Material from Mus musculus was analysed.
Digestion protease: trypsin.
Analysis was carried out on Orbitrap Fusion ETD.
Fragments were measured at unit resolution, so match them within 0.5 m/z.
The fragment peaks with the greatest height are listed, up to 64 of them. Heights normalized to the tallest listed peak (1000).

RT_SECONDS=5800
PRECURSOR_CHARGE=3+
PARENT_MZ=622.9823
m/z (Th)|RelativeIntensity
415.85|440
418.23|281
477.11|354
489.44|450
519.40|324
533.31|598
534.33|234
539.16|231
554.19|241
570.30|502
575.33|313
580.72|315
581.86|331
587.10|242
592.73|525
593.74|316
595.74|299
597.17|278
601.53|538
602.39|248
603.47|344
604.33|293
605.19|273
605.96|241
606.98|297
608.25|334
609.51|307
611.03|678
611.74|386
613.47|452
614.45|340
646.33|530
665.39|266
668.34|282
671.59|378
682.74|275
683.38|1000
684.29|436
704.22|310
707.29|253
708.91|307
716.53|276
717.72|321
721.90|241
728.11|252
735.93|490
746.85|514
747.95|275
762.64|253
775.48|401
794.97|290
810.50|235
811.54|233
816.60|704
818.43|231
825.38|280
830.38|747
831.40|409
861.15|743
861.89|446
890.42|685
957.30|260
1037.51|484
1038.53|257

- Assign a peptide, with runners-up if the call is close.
  1. QAAPCVLFFDELDSIAK, probability 0.99

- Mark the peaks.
  683.38 b7+, 830.38 b8+, 861.15 b16++, 890.42 y8+, 533.31 y5+, 646.33 y6+, 592.73 y10++, 570.30 b6+, 1037.51 y9+, 489.44 b9++, 415.85 b8++, 684.29 b7+ isotope, 831.40 b8+ isotope, 775.48 y7+, 519.40 y9++, 418.23 y4+, 825.38 b15++ or y15-H2O++, 716.53 b13-H2O++, 665.39 b7-H2O+, 1038.53 y9+ isotope, 534.33 y5+ isotope

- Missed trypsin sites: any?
  Missed cleavages: none.

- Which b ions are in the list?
  b6, b7, b8, b9 and b16.

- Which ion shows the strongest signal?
  Peak m/z 683.38 -> b7+: the first 7 residues (QAAPCVL), charge 1+.

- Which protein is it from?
  Transitional endoplasmic reticulum ATPase (Vcp, Q01853), residues 568 to 584.